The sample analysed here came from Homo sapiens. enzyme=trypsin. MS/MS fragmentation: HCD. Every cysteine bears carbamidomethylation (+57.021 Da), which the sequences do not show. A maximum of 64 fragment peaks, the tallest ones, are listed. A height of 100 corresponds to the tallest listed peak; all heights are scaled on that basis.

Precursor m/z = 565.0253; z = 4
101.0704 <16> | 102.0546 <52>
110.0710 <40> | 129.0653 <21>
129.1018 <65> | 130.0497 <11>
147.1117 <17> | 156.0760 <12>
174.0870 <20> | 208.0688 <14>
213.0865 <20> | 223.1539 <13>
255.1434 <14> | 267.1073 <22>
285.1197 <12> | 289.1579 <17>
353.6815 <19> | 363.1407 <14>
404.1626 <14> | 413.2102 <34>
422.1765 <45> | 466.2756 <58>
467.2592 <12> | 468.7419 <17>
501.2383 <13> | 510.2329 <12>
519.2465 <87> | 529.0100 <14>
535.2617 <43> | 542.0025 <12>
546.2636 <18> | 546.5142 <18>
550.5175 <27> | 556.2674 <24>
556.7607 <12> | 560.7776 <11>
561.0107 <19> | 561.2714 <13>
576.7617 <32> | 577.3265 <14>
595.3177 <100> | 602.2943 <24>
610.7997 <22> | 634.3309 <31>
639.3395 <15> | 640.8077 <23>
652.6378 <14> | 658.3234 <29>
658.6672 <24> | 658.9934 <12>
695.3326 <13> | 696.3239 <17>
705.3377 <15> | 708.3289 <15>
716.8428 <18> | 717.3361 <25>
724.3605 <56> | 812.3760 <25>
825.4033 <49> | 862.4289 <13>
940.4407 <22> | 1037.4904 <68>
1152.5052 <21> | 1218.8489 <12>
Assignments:
- 147.1117: y1 +K
- 466.2756: y3 +YR
- 595.3177: y4 +E
- 724.3605: y5 +E
- 825.4033: y6 +T
- 413.2102: y6(2+)
- 940.4407: y7 +D
- 1037.4904: y8 +P
- 519.2465: y8(2+)
- 1152.5052: y9 +D
- 576.7617: y9(2+)
- 640.8077: y10(2+) +K
- 812.3760: y13(2+) +SQQ
- 658.3234: y16(3+) +HLV
- 285.1197: b2 +[+42.0106]-NQ
- 422.1765: b3 +H
- 535.2617: b4 +L
- 634.3309: b5 +V
- 610.7997: b10(2+)
- 716.8428: b12(2+) +PD
- 129.1018: y1-18
- 289.1579: y4-18(2+)
- 353.6815: y5-18(2+)
- 696.3239: y11-17(2+)
- 267.1073: b2-18
- 404.1626: b3-18
- 602.2943: b10-17(2+)
- 708.3289: b12-17(2+)
- 129.0653: a1
- 560.7776: p-17(4+)
- 213.0865: int. DP
- 101.0704: imm Q
- 102.0546: imm E
- 110.0710: imm H
Possible sequences:
* [+42.0106]-NQHLVSQQKDPDTEEYRK, probability 99%
Mods: acetylation on the N-terminus; Calculated mass: 2256.0771 Da; Cleavages seen: 13 of 17; Protein's organism: Homo sapiens; Measured neutral mass: 2256.072 Da; Order taken from the database: N1-Q2, S6-Q8, Y16-R17